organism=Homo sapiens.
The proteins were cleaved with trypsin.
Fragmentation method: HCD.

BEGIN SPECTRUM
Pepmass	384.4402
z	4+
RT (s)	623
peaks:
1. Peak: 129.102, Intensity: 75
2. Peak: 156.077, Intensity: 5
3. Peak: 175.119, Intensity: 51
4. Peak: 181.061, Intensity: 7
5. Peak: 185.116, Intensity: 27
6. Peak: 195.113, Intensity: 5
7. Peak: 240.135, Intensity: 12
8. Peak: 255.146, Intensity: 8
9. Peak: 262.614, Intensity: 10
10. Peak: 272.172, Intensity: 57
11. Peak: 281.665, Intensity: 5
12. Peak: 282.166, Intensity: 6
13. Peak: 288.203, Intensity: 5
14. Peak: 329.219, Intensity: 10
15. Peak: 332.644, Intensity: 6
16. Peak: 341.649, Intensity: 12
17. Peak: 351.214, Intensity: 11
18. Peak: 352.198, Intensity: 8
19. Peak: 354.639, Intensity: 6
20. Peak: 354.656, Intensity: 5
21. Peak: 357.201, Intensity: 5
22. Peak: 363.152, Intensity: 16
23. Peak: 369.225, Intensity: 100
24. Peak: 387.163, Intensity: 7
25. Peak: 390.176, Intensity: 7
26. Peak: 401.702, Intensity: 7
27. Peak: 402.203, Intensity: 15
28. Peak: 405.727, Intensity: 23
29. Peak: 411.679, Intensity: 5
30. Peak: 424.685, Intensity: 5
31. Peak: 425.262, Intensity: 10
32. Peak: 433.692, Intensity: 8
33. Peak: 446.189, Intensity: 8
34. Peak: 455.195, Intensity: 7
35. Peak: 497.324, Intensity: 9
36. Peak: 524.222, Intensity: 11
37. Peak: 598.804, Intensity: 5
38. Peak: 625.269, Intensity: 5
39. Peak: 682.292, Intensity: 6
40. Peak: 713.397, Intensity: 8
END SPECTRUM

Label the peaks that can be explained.
y1 175.119
y3++ 185.116
int. PP 195.113
y2-NH3 255.146
y2 272.172
y3-H2O 351.214
y3-NH3 352.198
b6-NH3++ 354.639
y6++ 357.201
b6++ 363.152
y3 369.225
int. DRD 387.163
y7++ 405.727
b7++ 411.679
b8-H2O++ 446.189
b8++ 455.195
y4 497.324
int. HDRD 524.222
y10++ 598.804
y6 713.397

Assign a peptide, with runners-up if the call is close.
* [Carbamyl]-GTHDRDPSEKPPR - 99%

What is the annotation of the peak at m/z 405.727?
m/z 405.727: y7++, the last 7 residues (PSEKPPR), charge 2+.

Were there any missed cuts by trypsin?
Yes: after R5 (1 in all).

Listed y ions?
y1, y2, y3, y4, y6, y7 and y10.